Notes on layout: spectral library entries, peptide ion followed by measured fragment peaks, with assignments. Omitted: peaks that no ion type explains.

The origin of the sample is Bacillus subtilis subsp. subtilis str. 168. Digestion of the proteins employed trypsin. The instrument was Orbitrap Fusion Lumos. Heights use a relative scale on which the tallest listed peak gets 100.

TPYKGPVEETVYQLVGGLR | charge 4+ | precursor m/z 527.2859
175.119 4 y1
181.097 5 b2-H2O
199.108 3 b2
233.128 5 internal-PY-CO
251.161 11 y5++
259.092 3 internal-EE
261.123 4 internal-PY
292.129 12 internal-YQ
307.703 4 y6++
345.224 7 y3
362.171 4 b3
389.218 3 internal-PYK
402.246 100 y4
436.730 4 b8++
492.245 3 b9-H2O++
501.250 4 b9++
501.314 68 y5
542.769 19 b10-H2O++
551.774 14 b10++
592.303 23 b11-H2O++
601.309 30 b11++
614.398 38 y6
642.361 3 internal-PYKGPV
673.835 3 b12-H2O++
682.840 17 b12++
715.413 3 a7
725.430 4 y7-NH3
737.864 7 b13-H2O++
742.457 5 y7
743.408 6 b7
746.870 36 b13++
794.903 4 b14-NH3++
803.411 17 b14++
872.451 10 b8
957.503 3 b18-H2O++
1001.492 3 b9
1084.531 4 b10-H2O
1102.541 4 b10
1103.545 4 b10 13C
1201.608 10 b11
How sure: confident